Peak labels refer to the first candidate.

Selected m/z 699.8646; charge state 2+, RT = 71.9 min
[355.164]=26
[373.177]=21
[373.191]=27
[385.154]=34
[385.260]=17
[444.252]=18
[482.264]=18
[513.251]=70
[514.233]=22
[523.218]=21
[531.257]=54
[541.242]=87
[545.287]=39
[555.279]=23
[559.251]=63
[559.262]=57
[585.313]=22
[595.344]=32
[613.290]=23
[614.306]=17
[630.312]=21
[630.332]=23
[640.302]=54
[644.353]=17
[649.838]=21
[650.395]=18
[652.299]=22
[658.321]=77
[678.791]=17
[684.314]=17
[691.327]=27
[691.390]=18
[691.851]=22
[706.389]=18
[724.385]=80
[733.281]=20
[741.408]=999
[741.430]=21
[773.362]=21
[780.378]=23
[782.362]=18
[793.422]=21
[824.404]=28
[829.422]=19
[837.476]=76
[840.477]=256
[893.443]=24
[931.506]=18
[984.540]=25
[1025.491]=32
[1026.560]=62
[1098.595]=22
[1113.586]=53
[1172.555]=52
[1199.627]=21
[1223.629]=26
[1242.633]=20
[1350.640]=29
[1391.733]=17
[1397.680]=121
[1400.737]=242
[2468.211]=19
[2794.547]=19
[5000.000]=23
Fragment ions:
y3: 385.260
y4: 545.287
y5: 644.353
y6: 741.408
y7: 840.477
y8: 1026.560
y9: 1113.586
y10: 1242.633
b4: 373.177
b5: 559.251
b6: 658.321
y6-NH3: 724.385
b4-H2O: 355.164
b5-H2O: 541.242
a5: 531.257
int VC(cam)L: 373.191
Interpretation: GVESWVPVC(cam)LPR (near certain)
Modified residues: carbamidomethylation on C9
Monoisotopic mass: 1397.7126 Da
Mass error: +1.5 ppm
Matched intensity: 55%
Bond coverage: 8 of 11
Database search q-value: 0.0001

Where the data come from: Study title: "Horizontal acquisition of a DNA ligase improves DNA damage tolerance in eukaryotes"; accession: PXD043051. The biological material was derived from Adineta vaga. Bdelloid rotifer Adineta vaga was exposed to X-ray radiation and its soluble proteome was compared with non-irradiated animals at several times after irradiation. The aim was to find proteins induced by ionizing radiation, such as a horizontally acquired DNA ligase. Experimental condition: material: whole animal soluble protein extract. Proteins were proteolysed with trypsin. The instrument was timsTOF Pro.